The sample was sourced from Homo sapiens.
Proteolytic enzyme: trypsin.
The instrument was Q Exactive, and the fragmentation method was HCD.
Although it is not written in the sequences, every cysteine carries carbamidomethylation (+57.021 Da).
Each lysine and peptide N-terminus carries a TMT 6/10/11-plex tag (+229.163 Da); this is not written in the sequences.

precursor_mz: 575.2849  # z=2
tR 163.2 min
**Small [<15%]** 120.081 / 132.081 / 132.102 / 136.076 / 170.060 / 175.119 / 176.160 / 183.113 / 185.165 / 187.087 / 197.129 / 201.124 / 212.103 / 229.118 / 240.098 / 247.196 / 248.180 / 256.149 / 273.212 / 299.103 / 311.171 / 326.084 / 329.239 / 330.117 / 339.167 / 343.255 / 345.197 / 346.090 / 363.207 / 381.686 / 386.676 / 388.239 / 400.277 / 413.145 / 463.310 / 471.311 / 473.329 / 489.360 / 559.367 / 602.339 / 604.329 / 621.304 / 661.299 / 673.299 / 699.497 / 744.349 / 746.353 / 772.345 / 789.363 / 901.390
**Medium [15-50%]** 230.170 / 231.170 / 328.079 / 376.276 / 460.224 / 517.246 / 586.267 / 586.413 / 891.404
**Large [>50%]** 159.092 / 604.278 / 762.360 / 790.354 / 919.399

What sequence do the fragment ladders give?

Neutral precursor mass: 1148.555 Da, from m/z 575.2849 at charge 2+.

b series from the N-terminal end, starting value H+ (1.007):
b1 345.197: +344.190 = D with the terminal +229.16
b2 460.224: +115.027 = D
b3 517.246: +57.022 = G
b4 604.278: +87.032 = S
b5 790.354: +186.076 = W
b6 919.399: +129.045 = E
Beyond the last b ion, up to the whole peptide (MH+, less water): 212.15 = possibly L/I + V

Putting the steps together: DDGSWE[212.15]. This is not a full sequence.

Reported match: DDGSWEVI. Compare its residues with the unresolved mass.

212.15 Da is VI, whose residues add up to 212.152.
Calculated mass 1148.555 Da; observed 1148.555 Da.

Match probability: 99%
Explained peaks:
* 132.102 = y1
* 159.092 = immonium W
* 201.124 = int(EV-28)
* 229.118 = int(EV)
* 230.170 = intact tag
* 231.170 = y2
* 345.197 = b1
* 460.224 = b2
* 517.246 = b3
* 586.267 = b4-18
* 604.278 = b4
* 762.360 = a5
* 772.345 = b5-18
* 790.354 = b5
* 891.404 = a6
* 901.390 = b6-18
* 919.399 = b6